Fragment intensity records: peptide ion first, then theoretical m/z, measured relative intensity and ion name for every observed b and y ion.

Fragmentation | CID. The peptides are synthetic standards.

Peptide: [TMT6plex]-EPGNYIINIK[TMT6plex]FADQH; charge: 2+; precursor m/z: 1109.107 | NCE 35
1) MZ 359.213 INT 7 (b1)
2) MZ 617.268 INT 3 (y5)
3) MZ 627.330 INT 3 (b4)
4) MZ 790.393 INT 7 (b5)
5) MZ 800.977 INT 5 (b10++)
6) MZ 852.967 INT 2 (y12++)
7) MZ 874.511 INT 6 (b11++)
8) MZ 903.477 INT 8 (b6)
9) MZ 910.030 INT 6 (b12++)
10) MZ 930.004 INT 21 (y14++)
11) MZ 967.543 INT 100 (b13++)
12) MZ 974.526 INT 10 (y6)
13) MZ 1016.561 INT 8 (b7)
14) MZ 1031.572 INT 41 (b14++)
15) MZ 1087.610 INT 3 (y7)
16) MZ 1130.604 INT 5 (b8)
17) MZ 1201.653 INT 10 (y8)
18) MZ 1243.688 INT 6 (b9)
19) MZ 1314.737 INT 8 (y9)
20) MZ 1427.821 INT 3 (y10)
21) MZ 1590.884 INT 3 (y11)
22) MZ 1600.946 INT 3 (b10)
23) MZ 1704.927 INT 2 (y12)
24) MZ 1859.001 INT 9 (y14)
25) MZ 1934.079 INT 2 (b13)

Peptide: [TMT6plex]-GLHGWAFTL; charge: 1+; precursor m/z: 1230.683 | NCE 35
1) MZ 400.276 INT 9 (b2)
2) MZ 537.335 INT 33 (b3)
3) MZ 594.356 INT 31 (b4)
4) MZ 694.356 INT 2 (y6)
5) MZ 780.435 INT 74 (b5)
6) MZ 831.415 INT 20 (y7)
7) MZ 851.473 INT 91 (b6)
8) MZ 944.499 INT 4 (y8)
9) MZ 998.541 INT 100 (b7)
10) MZ 1099.589 INT 39 (b8)

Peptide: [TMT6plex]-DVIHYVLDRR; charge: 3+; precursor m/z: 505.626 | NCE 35
1) MZ 166.114 INT 75 (y2++)
2) MZ 175.119 INT 46 (y1)
3) MZ 280.169 INT 2 (y4++)
4) MZ 329.703 INT 3 (y5++)
5) MZ 331.220 INT 40 (y2)
6) MZ 345.197 INT 13 (b1)
7) MZ 347.708 INT 100 (b4++)
8) MZ 411.235 INT 23 (y6++)
9) MZ 429.240 INT 74 (b5++)
10) MZ 444.266 INT 22 (b2)
11) MZ 446.247 INT 7 (y3)
12) MZ 478.774 INT 34 (b6++)
13) MZ 479.764 INT 21 (y7++)
14) MZ 535.316 INT 13 (b7++)
15) MZ 536.307 INT 4 (y8++)
16) MZ 557.350 INT 72 (b3)
17) MZ 559.331 INT 13 (y4)
18) MZ 585.841 INT 20 (y9++)
19) MZ 592.829 INT 77 (b8++)
20) MZ 658.399 INT 13 (y5)
21) MZ 670.880 INT 98 (b9++)
22) MZ 694.409 INT 30 (b4)
23) MZ 821.463 INT 5 (y6)
24) MZ 857.472 INT 5 (b5)
25) MZ 956.540 INT 5 (b6)
26) MZ 1069.624 INT 2 (b7)
27) MZ 1184.651 INT 55 (b8)

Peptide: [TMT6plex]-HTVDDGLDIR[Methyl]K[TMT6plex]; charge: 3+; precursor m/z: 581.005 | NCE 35
1) MZ 188.642 INT 1 (y1++)
2) MZ 273.700 INT 2 (y2++)
3) MZ 284.176 INT 2 (b3++)
4) MZ 330.242 INT 100 (y3++)
5) MZ 367.229 INT 3 (b1)
6) MZ 376.276 INT 12 (y1)
7) MZ 387.755 INT 2 (y4++)
8) MZ 427.714 INT 3 (b6++)
9) MZ 444.297 INT 2 (y5++)
10) MZ 468.277 INT 5 (b2)
11) MZ 472.808 INT 43 (y6++)
12) MZ 484.256 INT 1 (b7++)
13) MZ 530.322 INT 24 (y7++)
14) MZ 541.769 INT 7 (b8++)
15) MZ 546.393 INT 4 (y2)
16) MZ 567.345 INT 16 (b3)
17) MZ 587.835 INT 1 (y8++)
18) MZ 598.311 INT 1 (b9++)
19) MZ 637.369 INT 2 (y9++)
20) MZ 659.477 INT 2 (y3)
21) MZ 682.372 INT 12 (b4)
22) MZ 683.370 INT 7 (b10++)
23) MZ 687.893 INT 8 (y10++)
24) MZ 797.399 INT 18 (b5)
25) MZ 854.421 INT 2 (b6)
26) MZ 967.505 INT 1 (b7)
27) MZ 1082.532 INT 34 (b8)

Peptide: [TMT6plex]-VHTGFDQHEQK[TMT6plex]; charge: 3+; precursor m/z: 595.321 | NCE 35
1) MZ 188.642 INT 2 (y1++)
2) MZ 312.687 INT 2 (b4++)
3) MZ 317.192 INT 2 (y3++)
4) MZ 329.239 INT 6 (b1)
5) MZ 376.276 INT 31 (y1)
6) MZ 385.722 INT 36 (y4++)
7) MZ 443.735 INT 16 (b6++)
8) MZ 449.751 INT 25 (y5++)
9) MZ 466.298 INT 12 (b2)
10) MZ 504.334 INT 75 (y2)
11) MZ 507.264 INT 20 (y6++)
12) MZ 567.345 INT 20 (b3)
13) MZ 576.293 INT 39 (b8++)
14) MZ 580.799 INT 14 (y7++)
15) MZ 609.309 INT 6 (y8++)
16) MZ 624.367 INT 6 (b4)
17) MZ 633.377 INT 75 (y3)
18) MZ 640.815 INT 66 (b9++)
19) MZ 659.833 INT 8 (y9++)
20) MZ 704.844 INT 25 (b10++)
21) MZ 728.363 INT 28 (y10++)
22) MZ 770.436 INT 17 (y4)
23) MZ 771.435 INT 16 (b5)
24) MZ 886.462 INT 100 (b6)
25) MZ 898.494 INT 5 (y5)
26) MZ 1013.521 INT 2 (y6)
27) MZ 1014.521 INT 30 (b7)

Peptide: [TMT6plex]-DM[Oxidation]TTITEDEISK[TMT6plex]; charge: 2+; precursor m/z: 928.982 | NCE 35
1) MZ 345.197 INT 25 (b1)
2) MZ 376.276 INT 19 (y1)
3) MZ 463.308 INT 37 (y2)
4) MZ 475.256 INT 1 (y6++)
5) MZ 492.233 INT 4 (b2)
6) MZ 576.392 INT 32 (y3)
7) MZ 593.280 INT 5 (b3)
8) MZ 694.328 INT 14 (b4)
9) MZ 705.434 INT 100 (y4)
10) MZ 807.412 INT 29 (b5)
11) MZ 820.461 INT 35 (y5)
12) MZ 908.460 INT 12 (b6)
13) MZ 949.504 INT 20 (y6)
14) MZ 1037.502 INT 14 (b7)
15) MZ 1050.552 INT 81 (y7)
16) MZ 1152.529 INT 67 (b8)
17) MZ 1163.636 INT 23 (y8)
18) MZ 1264.683 INT 28 (y9)
19) MZ 1281.572 INT 21 (b9)
20) MZ 1365.731 INT 19 (y10)
21) MZ 1394.656 INT 18 (b10)
22) MZ 1481.688 INT 8 (b11)
23) MZ 1512.766 INT 16 (y11)

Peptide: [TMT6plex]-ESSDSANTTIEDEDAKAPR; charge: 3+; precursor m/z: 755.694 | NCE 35
1) MZ 272.172 INT 42 (y2)
2) MZ 329.188 INT 8 (y6++)
3) MZ 343.209 INT 38 (y3)
4) MZ 359.213 INT 8 (b1)
5) MZ 393.709 INT 23 (y7++)
6) MZ 451.222 INT 23 (y8++)
7) MZ 471.304 INT 31 (y4)
8) MZ 533.277 INT 19 (b3)
9) MZ 542.341 INT 38 (y5)
10) MZ 572.286 INT 15 (y10++)
11) MZ 622.810 INT 54 (y11++)
12) MZ 648.304 INT 50 (b4)
13) MZ 657.368 INT 50 (y6)
14) MZ 673.333 INT 54 (y12++)
15) MZ 730.355 INT 8 (y13++)
16) MZ 735.336 INT 100 (b5)
17) MZ 786.410 INT 46 (y7)
18) MZ 806.373 INT 62 (b6)
19) MZ 809.389 INT 58 (y15++)
20) MZ 901.437 INT 42 (y8)
21) MZ 910.419 INT 8 (y17++)
22) MZ 920.416 INT 23 (b7)
23) MZ 953.935 INT 35 (y18++)
24) MZ 997.455 INT 58 (b17++)
25) MZ 1021.464 INT 23 (b8)
26) MZ 1030.480 INT 88 (y9)
27) MZ 1045.982 INT 12 (b18++)
28) MZ 1122.511 INT 8 (b9)
29) MZ 1143.564 INT 46 (y10)
30) MZ 1235.595 INT 19 (b10)
31) MZ 1244.612 INT 23 (y11)
32) MZ 1345.659 INT 8 (y12)
33) MZ 1364.638 INT 4 (b11)
34) MZ 1479.665 INT 12 (b12)

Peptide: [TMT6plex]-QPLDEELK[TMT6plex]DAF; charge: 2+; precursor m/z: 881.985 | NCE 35
1) MZ 358.229 INT 33 (b1)
2) MZ 455.282 INT 2 (b2)
3) MZ 540.792 INT 1 (y7++)
4) MZ 568.366 INT 4 (b3)
5) MZ 654.848 INT 3 (y9++)
6) MZ 683.393 INT 52 (b4)
7) MZ 703.374 INT 5 (y10++)
8) MZ 706.414 INT 20 (b8++)
9) MZ 709.408 INT 8 (y4)
10) MZ 763.927 INT 100 (b9++)
11) MZ 799.445 INT 66 (b10++)
12) MZ 812.435 INT 8 (b5)
13) MZ 822.492 INT 11 (y5)
14) MZ 941.478 INT 11 (b6)
15) MZ 951.535 INT 10 (y6)
16) MZ 1054.562 INT 8 (b7)
17) MZ 1080.578 INT 45 (y7)
18) MZ 1195.604 INT 8 (y8)
19) MZ 1308.688 INT 8 (y9)
20) MZ 1405.741 INT 67 (y10)

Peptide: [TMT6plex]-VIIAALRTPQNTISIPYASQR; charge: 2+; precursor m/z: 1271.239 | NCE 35
1) MZ 390.210 INT 1 (y3)
2) MZ 442.323 INT 7 (b2)
3) MZ 555.407 INT 8 (b3)
4) MZ 626.444 INT 11 (b4)
5) MZ 689.360 INT 8 (y12++)
6) MZ 697.481 INT 18 (b5)
7) MZ 703.938 INT 7 (b11++)
8) MZ 721.363 INT 18 (y6)
9) MZ 754.462 INT 4 (b12++)
10) MZ 788.410 INT 1 (y14++)
11) MZ 810.565 INT 8 (b6)
12) MZ 834.447 INT 4 (y7)
13) MZ 854.520 INT 11 (b14++)
14) MZ 866.460 INT 1 (y15++)
15) MZ 911.062 INT 3 (b15++)
16) MZ 921.479 INT 6 (y8)
17) MZ 923.003 INT 6 (y16++)
18) MZ 958.521 INT 7 (y17++)
19) MZ 959.588 INT 4 (b16++)
20) MZ 966.666 INT 13 (b7)
21) MZ 1034.563 INT 3 (y9)
22) MZ 1041.120 INT 4 (b17++)
23) MZ 1050.582 INT 8 (y19++)
24) MZ 1067.714 INT 6 (b8)
25) MZ 1076.638 INT 3 (b18++)
26) MZ 1107.124 INT 6 (y20++)
27) MZ 1120.154 INT 8 (b19++)
28) MZ 1135.611 INT 8 (y10)
29) MZ 1164.767 INT 24 (b9)
30) MZ 1184.183 INT 13 (b20++)
31) MZ 1249.654 INT 100 (y11)
32) MZ 1292.825 INT 8 (b10)
33) MZ 1377.712 INT 3 (y12)
34) MZ 1406.868 INT 10 (b11)
35) MZ 1474.765 INT 32 (y13)
36) MZ 1507.916 INT 7 (b12)
37) MZ 1575.812 INT 25 (y14)
38) MZ 1621.000 INT 10 (b13)
39) MZ 1708.032 INT 8 (b14)
40) MZ 1731.914 INT 1 (y15)
41) MZ 1821.116 INT 30 (b15)